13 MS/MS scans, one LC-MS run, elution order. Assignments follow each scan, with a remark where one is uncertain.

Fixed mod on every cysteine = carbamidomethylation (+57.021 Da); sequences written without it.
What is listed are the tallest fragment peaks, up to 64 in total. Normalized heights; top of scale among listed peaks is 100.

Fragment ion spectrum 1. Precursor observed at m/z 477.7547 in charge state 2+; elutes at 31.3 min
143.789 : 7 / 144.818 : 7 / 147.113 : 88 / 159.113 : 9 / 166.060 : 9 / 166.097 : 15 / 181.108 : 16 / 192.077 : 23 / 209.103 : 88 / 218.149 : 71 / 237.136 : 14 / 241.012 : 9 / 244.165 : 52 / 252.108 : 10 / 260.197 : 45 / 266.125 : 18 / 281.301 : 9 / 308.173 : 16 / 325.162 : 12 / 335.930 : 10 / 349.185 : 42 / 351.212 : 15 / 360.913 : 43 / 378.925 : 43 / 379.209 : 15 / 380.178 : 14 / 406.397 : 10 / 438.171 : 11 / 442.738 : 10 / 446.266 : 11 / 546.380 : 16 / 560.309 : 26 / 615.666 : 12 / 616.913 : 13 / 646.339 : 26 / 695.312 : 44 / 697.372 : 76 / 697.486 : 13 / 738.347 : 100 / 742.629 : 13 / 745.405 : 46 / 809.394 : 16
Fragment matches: 147.11: y(1), 260.20: y(2), 349.19: y(6)++, 438.17: internal HNGE, 446.27: y(4), 560.31: y(5), 695.31: b(7), 697.37: y(6)
Proposed peptide: ASVHNGELK - more likely than not, 80% or something else - less likely, 20%
Observed mass: 953.495 Da

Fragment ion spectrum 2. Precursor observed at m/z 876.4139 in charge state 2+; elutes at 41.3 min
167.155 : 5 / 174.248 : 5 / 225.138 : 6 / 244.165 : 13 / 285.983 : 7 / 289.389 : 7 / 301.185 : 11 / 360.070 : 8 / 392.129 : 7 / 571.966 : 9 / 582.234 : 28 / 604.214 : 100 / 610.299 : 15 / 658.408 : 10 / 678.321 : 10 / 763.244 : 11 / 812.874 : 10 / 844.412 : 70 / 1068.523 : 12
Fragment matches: none made
Proposed peptide: not identified
Observed mass: 1750.813 Da

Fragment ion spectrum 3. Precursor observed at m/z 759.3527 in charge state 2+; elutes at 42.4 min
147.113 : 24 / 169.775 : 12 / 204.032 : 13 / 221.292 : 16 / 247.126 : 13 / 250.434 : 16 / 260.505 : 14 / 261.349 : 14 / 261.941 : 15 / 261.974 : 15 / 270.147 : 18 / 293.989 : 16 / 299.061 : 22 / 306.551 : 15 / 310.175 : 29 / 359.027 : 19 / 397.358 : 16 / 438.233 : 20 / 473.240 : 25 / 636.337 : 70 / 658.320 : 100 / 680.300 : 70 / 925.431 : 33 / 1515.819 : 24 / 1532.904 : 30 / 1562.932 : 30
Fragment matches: none made
Proposed peptide: no reliable match
Observed mass: 1516.691 Da

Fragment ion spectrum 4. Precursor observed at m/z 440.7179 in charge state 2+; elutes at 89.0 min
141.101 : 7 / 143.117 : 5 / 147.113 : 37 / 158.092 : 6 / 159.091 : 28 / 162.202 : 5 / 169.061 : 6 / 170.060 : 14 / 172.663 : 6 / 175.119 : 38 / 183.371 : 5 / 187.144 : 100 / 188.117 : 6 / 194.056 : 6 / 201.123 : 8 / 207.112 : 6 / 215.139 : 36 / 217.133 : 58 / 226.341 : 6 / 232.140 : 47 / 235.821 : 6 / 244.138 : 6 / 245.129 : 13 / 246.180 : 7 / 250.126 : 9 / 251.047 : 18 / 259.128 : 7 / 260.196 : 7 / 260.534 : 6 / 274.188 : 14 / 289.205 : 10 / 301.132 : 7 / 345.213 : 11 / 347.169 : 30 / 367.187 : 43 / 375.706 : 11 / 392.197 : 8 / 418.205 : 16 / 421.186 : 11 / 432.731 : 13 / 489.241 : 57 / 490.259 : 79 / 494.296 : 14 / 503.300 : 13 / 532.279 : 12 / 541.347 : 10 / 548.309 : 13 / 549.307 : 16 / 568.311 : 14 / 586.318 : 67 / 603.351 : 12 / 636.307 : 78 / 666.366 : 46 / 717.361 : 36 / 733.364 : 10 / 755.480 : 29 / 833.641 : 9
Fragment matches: none made
Proposed peptide: none found
Observed mass: 879.421 Da

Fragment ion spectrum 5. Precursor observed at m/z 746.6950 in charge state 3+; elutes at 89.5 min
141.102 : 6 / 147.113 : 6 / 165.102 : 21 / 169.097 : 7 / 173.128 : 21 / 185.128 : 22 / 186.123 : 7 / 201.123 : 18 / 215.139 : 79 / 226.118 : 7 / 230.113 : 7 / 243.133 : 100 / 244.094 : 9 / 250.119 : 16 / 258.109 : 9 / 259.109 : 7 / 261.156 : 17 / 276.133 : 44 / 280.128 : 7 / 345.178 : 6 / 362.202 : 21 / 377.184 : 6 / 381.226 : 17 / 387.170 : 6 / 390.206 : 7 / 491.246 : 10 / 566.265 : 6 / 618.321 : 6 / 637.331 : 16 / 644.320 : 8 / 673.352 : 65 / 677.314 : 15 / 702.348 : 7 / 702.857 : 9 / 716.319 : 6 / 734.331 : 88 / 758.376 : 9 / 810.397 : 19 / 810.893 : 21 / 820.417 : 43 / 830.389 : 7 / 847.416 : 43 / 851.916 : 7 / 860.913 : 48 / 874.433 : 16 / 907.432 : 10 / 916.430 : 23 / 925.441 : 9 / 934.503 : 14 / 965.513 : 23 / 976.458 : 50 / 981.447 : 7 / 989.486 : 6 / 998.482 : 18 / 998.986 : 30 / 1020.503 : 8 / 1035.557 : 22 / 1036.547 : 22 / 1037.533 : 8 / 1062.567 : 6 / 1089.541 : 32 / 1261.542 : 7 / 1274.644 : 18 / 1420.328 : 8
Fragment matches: none made
Proposed peptide: unidentified
Observed mass: 2237.063 Da

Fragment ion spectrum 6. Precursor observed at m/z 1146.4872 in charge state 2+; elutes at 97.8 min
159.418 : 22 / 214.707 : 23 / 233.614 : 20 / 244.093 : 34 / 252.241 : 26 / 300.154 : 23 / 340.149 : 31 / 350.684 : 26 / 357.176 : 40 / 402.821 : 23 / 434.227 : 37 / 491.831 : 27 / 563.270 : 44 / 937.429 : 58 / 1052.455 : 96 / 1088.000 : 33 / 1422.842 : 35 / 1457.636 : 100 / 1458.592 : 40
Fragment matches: none made
Proposed peptide: unknown
Observed mass: 2290.960 Da

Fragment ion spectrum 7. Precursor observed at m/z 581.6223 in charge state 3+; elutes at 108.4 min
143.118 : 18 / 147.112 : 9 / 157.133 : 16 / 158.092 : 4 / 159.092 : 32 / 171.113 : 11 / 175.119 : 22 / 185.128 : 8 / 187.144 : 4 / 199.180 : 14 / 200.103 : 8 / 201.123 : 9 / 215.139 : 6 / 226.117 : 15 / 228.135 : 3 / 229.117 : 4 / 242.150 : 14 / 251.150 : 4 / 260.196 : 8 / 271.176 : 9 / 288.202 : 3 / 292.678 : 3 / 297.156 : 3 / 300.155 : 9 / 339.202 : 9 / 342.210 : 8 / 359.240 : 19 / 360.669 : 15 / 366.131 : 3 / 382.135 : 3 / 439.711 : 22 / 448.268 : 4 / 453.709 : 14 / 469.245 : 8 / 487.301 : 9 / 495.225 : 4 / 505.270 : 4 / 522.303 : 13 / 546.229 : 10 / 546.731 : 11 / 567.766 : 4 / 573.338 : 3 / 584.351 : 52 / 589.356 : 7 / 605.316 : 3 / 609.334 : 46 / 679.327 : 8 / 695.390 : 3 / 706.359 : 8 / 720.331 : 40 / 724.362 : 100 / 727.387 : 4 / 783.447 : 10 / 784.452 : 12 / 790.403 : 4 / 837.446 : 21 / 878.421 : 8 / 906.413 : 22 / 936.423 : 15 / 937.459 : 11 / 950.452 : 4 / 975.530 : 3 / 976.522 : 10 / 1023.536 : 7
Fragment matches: 157.13: internal AL-CO, 158.09: y(1)-NH3, 159.09: imm. W, 175.12: y(1), 185.13: internal AL, 201.12: internal ID-CO, 226.12: b(2), 229.12: internal ID, 242.15: internal QL, 251.15: internal LH, 271.18: y(2)-NH3, 288.20: y(2), 339.20: b(3), 342.21: y(3)-NH3, 359.24: y(3), 360.67: b(6)++, 366.13: internal DSY, 382.14: internal HED, 453.71: b(7)++, 505.27: y(4)-NH3, 522.30: y(4), 567.77: b(9)++, 609.33: y(5), 706.36: y(6)-H2O, 720.33: b(6), 724.36: y(6), 837.45: y(7), 878.42: a(7), 906.41: b(7), 1023.54: y(8)
Proposed peptide: PQLHEDWIDSYALR - highly likely, 90%
Observed mass: 1741.845 Da

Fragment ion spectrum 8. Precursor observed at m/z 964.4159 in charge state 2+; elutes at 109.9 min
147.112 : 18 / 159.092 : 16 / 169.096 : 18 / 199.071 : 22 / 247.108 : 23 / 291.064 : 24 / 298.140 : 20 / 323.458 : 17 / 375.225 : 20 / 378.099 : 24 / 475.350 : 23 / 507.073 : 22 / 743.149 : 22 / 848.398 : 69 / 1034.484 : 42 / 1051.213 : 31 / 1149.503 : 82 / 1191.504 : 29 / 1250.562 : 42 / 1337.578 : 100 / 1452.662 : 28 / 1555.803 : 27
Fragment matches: none made
Proposed peptide: no confident match
Observed mass: 1926.817 Da

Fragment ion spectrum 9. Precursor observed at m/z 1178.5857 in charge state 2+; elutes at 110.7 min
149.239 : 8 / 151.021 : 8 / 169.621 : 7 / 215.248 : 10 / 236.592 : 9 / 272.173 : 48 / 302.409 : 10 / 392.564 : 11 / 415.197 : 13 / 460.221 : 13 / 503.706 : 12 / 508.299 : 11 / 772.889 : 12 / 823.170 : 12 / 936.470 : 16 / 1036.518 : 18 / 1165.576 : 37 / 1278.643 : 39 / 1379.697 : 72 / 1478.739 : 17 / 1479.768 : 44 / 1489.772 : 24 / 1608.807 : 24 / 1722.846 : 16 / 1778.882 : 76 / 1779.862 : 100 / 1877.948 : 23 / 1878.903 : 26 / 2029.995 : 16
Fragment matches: none made
Proposed peptide: unidentified
Observed mass: 2355.157 Da

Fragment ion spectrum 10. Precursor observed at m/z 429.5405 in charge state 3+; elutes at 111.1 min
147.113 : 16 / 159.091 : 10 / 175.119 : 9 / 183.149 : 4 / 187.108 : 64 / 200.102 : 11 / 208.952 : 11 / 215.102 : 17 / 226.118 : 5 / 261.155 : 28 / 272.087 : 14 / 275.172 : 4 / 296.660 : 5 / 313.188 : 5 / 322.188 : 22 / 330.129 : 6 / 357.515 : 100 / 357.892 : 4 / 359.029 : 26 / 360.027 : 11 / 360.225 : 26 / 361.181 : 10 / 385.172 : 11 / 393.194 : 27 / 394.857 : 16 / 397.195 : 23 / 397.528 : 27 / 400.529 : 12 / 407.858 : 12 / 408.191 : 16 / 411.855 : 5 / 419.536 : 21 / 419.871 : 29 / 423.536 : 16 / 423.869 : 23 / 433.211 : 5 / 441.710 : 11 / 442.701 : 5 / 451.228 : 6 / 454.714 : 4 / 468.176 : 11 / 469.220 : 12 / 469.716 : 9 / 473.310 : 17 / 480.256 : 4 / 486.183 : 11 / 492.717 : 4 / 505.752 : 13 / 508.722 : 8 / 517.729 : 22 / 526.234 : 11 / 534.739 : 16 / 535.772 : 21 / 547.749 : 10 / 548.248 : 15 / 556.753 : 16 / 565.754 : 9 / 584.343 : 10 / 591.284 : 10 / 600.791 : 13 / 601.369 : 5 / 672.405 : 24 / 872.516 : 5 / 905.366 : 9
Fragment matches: 175.12: y(1), 322.19: y(2), 361.18: y(6)-H2O++, 423.54: parent-H2O+++, 423.87: parent-NH3+++, 433.21: b(3), 547.75: b(9)-H2O++, 548.25: b(4), 556.75: b(9)++, 565.75: y(9)++
Proposed peptide: RFEDTNTTFR - less likely, 30% or something else - more likely than not, 70%
Observed mass: 1285.600 Da

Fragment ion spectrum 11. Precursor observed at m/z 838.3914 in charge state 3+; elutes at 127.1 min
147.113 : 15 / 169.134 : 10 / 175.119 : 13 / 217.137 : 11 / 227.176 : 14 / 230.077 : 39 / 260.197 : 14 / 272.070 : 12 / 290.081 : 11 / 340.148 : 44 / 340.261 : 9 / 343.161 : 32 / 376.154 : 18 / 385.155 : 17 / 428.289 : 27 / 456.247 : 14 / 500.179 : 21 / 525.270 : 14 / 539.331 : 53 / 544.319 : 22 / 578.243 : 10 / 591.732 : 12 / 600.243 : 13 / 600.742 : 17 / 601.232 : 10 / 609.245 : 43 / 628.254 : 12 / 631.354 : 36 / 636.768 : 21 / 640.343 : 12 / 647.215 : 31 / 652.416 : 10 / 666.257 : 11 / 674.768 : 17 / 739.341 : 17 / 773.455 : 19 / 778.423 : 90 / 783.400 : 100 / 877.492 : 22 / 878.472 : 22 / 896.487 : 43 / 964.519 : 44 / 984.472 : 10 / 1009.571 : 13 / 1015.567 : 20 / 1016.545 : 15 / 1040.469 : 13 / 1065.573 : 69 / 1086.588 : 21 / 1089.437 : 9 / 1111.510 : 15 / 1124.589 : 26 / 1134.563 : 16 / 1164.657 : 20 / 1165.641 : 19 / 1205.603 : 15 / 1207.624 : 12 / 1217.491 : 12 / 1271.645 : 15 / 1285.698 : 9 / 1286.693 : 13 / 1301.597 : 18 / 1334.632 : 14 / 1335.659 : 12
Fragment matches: 175.12: y(1), 544.32: y(5), 631.35: y(6), 666.26: b(13)-H2O++, 778.42: y(7), 877.49: y(8), 964.52: y(9), 1065.57: y(10)
Proposed peptide: TNGSGSDHGFNQM[+15.9949]VTSVFSGAIQR - highly likely, 90%
Observed mass: 2512.152 Da

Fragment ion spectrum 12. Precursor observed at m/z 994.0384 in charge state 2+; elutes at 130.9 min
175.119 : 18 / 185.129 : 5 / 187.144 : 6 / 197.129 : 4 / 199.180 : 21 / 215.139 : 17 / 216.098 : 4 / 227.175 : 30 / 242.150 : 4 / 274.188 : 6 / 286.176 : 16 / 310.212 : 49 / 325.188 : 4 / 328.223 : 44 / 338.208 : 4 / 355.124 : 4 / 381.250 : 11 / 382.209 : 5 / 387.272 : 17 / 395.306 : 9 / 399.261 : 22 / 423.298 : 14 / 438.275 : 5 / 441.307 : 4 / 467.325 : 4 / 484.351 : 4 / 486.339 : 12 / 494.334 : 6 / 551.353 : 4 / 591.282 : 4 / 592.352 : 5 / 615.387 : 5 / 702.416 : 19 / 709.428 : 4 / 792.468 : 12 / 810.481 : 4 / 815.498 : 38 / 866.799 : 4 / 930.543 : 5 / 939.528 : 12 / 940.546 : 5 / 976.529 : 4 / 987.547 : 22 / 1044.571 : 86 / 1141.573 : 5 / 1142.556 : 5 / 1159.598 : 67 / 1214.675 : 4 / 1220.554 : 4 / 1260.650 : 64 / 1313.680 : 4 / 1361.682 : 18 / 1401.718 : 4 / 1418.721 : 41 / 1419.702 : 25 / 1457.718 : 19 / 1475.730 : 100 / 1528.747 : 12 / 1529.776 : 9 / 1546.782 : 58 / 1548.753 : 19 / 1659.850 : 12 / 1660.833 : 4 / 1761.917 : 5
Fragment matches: none made
Proposed peptide: no confident match
Observed mass: 1986.062 Da

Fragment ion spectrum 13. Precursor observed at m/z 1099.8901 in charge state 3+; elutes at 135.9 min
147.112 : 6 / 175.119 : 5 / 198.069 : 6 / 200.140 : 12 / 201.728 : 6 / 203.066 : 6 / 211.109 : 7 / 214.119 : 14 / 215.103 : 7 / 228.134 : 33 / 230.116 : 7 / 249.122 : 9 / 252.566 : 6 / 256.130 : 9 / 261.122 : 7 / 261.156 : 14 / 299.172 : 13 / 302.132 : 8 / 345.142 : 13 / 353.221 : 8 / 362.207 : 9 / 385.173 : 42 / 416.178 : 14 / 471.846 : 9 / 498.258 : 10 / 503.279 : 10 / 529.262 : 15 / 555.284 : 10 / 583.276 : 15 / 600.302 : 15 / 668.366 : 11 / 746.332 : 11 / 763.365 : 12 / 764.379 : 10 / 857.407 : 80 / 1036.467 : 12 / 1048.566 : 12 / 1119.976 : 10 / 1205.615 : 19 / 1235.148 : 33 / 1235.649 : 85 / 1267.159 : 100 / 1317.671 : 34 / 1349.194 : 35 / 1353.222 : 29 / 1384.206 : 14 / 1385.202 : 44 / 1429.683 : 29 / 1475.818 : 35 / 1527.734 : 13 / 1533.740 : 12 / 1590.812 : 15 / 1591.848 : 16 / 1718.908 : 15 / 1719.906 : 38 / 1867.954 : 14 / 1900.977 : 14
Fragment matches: none made
Proposed peptide: not identified
Observed mass: 3296.648 Da

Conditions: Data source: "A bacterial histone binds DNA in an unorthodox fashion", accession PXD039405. Experimental condition: organism: Bdellovibrio bacteriovorus; material: cells; extract: whole cell extract; method: Q Exactive, HCD, 120 min gradient. Protease for the digest: trypsin. The fragmentation method was HCD.